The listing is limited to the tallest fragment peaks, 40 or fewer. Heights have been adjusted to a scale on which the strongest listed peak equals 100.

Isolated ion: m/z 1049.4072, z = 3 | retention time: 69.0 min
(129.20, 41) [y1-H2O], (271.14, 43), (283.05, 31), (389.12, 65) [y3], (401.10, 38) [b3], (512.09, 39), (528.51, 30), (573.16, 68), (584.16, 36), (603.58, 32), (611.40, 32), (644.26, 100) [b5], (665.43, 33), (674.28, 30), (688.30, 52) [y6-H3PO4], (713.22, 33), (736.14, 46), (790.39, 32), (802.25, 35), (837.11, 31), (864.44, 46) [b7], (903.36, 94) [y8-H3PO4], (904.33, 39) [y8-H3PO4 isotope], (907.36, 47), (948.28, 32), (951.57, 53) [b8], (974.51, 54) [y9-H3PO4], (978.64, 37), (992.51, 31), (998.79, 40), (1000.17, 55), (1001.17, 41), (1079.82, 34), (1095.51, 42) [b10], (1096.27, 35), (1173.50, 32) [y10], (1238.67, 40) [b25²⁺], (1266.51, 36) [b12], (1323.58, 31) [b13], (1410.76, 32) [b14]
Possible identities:
  DERNEYGSGSGNGSGSGSC[Carbamidomethyl]DTATNDS[Phospho]DLEK, 95%
Modified residues: carbamidomethylation on C19 and phosphorylation on S26 | Share of listed intensity explained: 47% | Backbone bonds with an ion: 11 of 29 | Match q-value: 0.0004 | Source protein: Glutathione transferase 3 (GTT3, P39996) | Residues: 74-103 | Taxon: Saccharomyces cerevisiae | Order not fixed by the main ion series: D1-R3, N4-E5, Y6-G7, G9-S10, G11-N12, G15-D20, T21-D25, S26-D27, L28-K30

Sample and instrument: Species sampled: Saccharomyces cerevisiae. Enzymatic digestion was performed using trypsin. Analysis was carried out on Orbitrap Fusion Lumos. Fragments were measured at unit resolution, so match them within 0.5 m/z.